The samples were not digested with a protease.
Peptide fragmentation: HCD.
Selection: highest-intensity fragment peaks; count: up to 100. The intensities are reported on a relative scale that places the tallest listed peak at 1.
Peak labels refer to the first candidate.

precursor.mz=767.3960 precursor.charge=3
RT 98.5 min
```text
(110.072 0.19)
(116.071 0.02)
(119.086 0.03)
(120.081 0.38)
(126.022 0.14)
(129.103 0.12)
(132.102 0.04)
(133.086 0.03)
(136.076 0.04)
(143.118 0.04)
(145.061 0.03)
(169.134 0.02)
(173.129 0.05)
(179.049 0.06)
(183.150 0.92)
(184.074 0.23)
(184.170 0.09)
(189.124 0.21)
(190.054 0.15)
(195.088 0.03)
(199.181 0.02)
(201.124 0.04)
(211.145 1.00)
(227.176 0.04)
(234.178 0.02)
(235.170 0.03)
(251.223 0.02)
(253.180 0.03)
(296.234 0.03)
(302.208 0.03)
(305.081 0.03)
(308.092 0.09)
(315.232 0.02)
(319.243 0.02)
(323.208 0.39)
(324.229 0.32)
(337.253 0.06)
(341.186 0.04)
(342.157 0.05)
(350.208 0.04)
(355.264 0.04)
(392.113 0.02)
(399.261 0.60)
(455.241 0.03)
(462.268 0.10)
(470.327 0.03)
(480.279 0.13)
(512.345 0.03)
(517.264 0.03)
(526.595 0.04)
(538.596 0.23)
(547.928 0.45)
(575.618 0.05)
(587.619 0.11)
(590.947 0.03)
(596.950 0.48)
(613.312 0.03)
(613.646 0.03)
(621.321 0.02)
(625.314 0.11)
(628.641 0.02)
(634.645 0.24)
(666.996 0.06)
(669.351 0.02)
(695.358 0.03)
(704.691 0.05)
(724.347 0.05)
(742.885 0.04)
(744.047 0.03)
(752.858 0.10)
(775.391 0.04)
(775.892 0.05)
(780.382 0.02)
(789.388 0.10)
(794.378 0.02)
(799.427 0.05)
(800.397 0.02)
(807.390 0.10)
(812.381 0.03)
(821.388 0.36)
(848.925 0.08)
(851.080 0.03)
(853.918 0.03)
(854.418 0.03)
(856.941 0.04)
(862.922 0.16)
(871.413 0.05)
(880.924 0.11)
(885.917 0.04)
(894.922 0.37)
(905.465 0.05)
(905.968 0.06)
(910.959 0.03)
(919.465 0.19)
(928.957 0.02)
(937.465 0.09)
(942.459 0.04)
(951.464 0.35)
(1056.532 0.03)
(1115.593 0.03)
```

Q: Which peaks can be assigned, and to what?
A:
- immonium H, 110.072
- immonium F, 120.081
- y2, 189.124
- b1, 190.054
- y3, 302.208
- b2, 305.081
- internal IPI, 324.229
- internal GHF, 342.157
- b3, 392.113
- y4, 399.261
- internal GHFI, 455.241
- y5, 512.345
- b12(2+), 724.347
- b13(2+), 752.858
- b14-18(2+), 812.381
- b14(2+), 821.388
- b15-18(2+), 885.917
- b15(2+), 894.922
- b16-18(2+), 942.459
- b16(2+), 951.464
- b18(2+), 1056.532

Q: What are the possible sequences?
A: [Acetyl]-M[Oxidation]DSKQQTVRLSDGHFIPILG
Confidence in the match: 99%

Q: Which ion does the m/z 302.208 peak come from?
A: m/z 302.208, ion y3, the last 3 residues (ILG), charge 1+.

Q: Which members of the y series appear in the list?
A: y2, y3, y4 and y5.